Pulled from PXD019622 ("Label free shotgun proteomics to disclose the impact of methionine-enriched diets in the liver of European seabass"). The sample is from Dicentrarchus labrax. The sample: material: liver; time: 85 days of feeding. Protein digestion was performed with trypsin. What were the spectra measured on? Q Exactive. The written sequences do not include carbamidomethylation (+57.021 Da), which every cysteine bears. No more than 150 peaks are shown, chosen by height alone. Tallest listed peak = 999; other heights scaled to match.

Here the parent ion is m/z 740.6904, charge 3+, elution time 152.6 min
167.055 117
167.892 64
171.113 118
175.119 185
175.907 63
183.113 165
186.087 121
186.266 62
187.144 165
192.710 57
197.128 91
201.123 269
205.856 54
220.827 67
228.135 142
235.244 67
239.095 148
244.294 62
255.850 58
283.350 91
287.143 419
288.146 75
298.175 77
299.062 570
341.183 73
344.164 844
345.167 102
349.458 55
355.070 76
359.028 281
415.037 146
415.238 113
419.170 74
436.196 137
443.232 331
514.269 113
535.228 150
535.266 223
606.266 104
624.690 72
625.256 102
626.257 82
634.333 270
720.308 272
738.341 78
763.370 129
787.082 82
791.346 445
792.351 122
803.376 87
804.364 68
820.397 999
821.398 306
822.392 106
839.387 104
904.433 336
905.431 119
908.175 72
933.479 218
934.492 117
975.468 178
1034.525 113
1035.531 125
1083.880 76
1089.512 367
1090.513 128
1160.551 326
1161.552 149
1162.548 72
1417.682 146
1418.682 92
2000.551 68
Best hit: (+42.01)-MLGVAGMTGSIANALANAACER (prob. 99%)
Mods: acetylation on the N-terminus; Chemical formula: C90H154N28O31S3; Precursor mass error: -0.1 ppm; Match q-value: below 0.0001; From protein: LIM domain-containing protein (lims1, A0A8P4KGQ2); Residues: 1-22; Protein's organism: Dicentrarchus labrax; Residues whose order the peaks leave open: M1-L2, G6-T8, G9-I11, A19-E21
Assignments:
344.164: b3
791.346: y7
287.143: b2
1089.512: y10
904.433: y8
443.232: b4
1160.551: y11
720.308: y6
201.123: internal SI
175.119: y1
975.468: y9
183.113: internal SI-H2O
535.228: y4
1161.552: y11 13C
1417.682: y14
228.135: internal GVA
1090.513: y10 13C
792.351: y7 13C
186.087: internal AN
905.431: y8 13C
171.113: internal LG
514.269: b5
415.238: a4
606.266: y5
345.167: b3 13C
1418.682: y14 13C
803.376: b8
288.146: b2 13C
1162.548: y11 13C2